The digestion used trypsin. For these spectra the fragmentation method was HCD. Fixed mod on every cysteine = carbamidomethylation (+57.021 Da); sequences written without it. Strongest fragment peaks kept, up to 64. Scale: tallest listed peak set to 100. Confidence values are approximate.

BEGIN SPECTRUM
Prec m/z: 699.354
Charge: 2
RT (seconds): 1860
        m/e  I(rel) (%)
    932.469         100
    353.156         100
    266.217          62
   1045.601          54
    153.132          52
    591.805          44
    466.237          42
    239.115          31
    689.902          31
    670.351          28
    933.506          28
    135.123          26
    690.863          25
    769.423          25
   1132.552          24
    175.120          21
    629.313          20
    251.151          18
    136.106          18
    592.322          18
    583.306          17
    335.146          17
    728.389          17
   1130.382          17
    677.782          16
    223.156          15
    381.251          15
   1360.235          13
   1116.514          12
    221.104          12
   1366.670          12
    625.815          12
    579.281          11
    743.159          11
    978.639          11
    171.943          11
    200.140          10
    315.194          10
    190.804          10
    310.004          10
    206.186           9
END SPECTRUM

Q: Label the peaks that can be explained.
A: 153.13 y1 +K(+6.02); 266.22 y2 +I; 381.25 y3 +D; 583.31 y5 +SD; 670.35 y6 +S; 769.42 y7 +V; 932.47 y8 +Y; 591.81 y10^2+ +HI; 353.16 b3 +TNH; 466.24 b4 +I; 629.31 b5 +Y; 728.39 b6 +V; 135.12 y1-18; 136.11 y1-17; 335.15 b3-18; 690.86 precursor-17^2+; 223.16 int(HI-28); 251.15 int(HI)

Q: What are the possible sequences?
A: TNHIYVSSDDIK(+6.02) [99%]

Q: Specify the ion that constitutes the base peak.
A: m/z 932.469 is y8: the last 8 residues (YVSSDDIK), charge 1+.

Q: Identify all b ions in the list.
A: b3, b4, b5 and b6.

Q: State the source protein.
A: Pre-mRNA-processing-splicing factor 8 (PRPF8, Q6P2Q9), residues 2087 to 2098.

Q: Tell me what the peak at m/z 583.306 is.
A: m/z 583.306: y5, the last 5 residues (SDDIK), charge 1+.